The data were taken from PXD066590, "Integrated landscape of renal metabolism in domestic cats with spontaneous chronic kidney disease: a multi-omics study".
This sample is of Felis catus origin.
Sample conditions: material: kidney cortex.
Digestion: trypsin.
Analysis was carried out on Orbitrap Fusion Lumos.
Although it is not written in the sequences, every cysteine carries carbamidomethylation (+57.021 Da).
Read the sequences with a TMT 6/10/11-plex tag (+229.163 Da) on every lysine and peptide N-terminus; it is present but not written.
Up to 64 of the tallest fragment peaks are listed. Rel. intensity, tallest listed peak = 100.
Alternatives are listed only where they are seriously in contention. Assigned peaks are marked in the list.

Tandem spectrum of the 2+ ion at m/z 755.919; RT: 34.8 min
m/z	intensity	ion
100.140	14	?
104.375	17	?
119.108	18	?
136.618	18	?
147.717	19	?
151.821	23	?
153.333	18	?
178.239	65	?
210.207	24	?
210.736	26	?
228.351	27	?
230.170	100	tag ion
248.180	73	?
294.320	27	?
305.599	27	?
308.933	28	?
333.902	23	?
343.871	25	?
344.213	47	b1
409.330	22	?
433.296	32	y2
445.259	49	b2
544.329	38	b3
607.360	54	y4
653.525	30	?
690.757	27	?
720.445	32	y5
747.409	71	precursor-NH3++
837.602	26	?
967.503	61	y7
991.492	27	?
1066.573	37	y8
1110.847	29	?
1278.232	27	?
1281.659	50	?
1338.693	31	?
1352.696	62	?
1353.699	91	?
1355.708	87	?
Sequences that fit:
  NTVCSLSSGK (prob. 99%)
Molecular formula: C57[13C]8H113N15[15N]2O21S
Theoretical neutral mass: 1509.8227 Da
Matched intensity: 35%
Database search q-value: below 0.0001
Neutral mass: 1509.823 Da
Stretches of unproven order: C4-S5, G9-K10